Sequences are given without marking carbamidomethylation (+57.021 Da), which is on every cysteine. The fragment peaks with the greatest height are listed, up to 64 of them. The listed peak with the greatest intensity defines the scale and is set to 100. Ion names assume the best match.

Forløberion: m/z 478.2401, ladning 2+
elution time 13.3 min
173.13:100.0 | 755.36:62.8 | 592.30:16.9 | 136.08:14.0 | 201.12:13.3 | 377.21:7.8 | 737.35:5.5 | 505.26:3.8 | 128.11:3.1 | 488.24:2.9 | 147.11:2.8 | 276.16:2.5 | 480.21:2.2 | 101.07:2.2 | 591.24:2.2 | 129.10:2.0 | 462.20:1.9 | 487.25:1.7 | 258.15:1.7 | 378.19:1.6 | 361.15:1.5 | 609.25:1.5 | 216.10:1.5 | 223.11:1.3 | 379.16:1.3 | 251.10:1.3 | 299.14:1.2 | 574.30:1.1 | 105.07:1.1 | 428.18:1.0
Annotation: 147.11 -> y1; 276.16 -> y2; 377.21 -> y3; 505.26 -> y4; 592.30 -> y5; 755.36 -> y6; 378.19 -> y6^2; 201.12 -> b2; 129.10 -> y1-H2O; 258.15 -> y2-H2O; 487.25 -> y4-H2O; 488.24 -> y4-NH3; 737.35 -> y6-H2O; 173.13 -> a2; 216.10 -> internal-SQ; 223.11 -> internal-YS-CO; 251.10 -> internal-YS; 361.15 -> internal-YSQ-H2O; 379.16 -> internal-YSQ; 480.21 -> internal-YSQT; 101.07 -> imm(Q); 136.08 -> imm(Y)
Suggested sequence: SIYSQTEK
ID confidence: confident
Precursor mass error: -0.2 ppm
Share of listed intensity explained: 95%
Bonds covered: 6 of 7
Source protein: Semenogelin-1 (SEMG1, P04279)
Precursor neutral mass: 954.466 Da
Residues the ladder does not order: S1-I2

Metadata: Sampled organism(s): Homo sapiens. The study assesses protamine isoforms and post-translational modifications in human sperm to find how they differ in infertile men with reduced sperm motility or low sperm count. Sperm from fertile normozoospermic men, infertile asthenozoospermic men and infertile oligoasthenoteratozoospermic men were analysed by top-down and bottom-up LC-MS. These bottom-up runs digest gel-isolated protamine bands with trypsin, chymotrypsin or elastase. The sample: material: sperm; extract: acid-extracted protamines, gel bands of protamine 1 and 2. Proteins were subjected to digestion with trypsin. Mass spectrometer: Orbitrap Fusion Lumos.